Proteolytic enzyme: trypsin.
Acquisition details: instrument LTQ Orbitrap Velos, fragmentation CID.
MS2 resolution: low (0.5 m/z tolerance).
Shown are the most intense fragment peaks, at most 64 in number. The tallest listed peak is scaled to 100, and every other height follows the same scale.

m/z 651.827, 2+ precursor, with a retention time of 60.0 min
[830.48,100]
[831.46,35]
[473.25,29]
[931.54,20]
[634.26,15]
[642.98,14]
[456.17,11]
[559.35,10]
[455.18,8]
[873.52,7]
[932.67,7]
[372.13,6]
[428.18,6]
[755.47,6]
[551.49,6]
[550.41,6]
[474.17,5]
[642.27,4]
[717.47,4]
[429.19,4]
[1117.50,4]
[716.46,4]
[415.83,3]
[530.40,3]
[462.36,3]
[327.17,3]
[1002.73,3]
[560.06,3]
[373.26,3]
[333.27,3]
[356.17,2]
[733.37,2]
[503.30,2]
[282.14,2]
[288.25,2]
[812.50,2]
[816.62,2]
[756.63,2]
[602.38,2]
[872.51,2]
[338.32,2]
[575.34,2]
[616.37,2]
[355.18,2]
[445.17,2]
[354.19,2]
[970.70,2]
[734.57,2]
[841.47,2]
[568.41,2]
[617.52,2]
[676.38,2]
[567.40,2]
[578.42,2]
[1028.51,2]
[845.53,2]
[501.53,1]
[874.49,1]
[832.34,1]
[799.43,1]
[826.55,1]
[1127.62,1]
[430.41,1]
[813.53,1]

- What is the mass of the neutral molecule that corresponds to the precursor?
  1301.639 Da. Working: subtract the proton mass 1.00728 from the m/z, then multiply by 2.

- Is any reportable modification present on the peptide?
  No, none to report.

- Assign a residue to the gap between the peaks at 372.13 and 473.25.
  Subtraction gives 101.12, which matches the residue mass of threonine (T) (101.05).

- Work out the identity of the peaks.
  y3 333.27, y4 462.36, y5 575.34, y7 733.37, y8 830.48, y8 2+ 415.83, y9 931.54, y10 1117.50, y10 2+ 559.35, b3 372.13, b4 473.25, b8 841.47, y7-NH3 716.46, y8-H2O 812.50, b4-H2O 455.18, b4-NH3 456.17, prec-H2O 2+ 642.98, b4 13C 474.17, y8 13C 831.46, y9 13C 932.67

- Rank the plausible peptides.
  ANWTPGTLEGTR (confidence 0.99)

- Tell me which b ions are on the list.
  b3, b4 and b8.

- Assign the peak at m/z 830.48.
  The peak at m/z 830.48 comes from y8, that is, the last 8 residues (PGTLEGTR), charge 1+.

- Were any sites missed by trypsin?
  Count: 0.

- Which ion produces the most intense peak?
  The ion at m/z 830.48 is y8, corresponding to the last 8 residues (PGTLEGTR), charge 1+.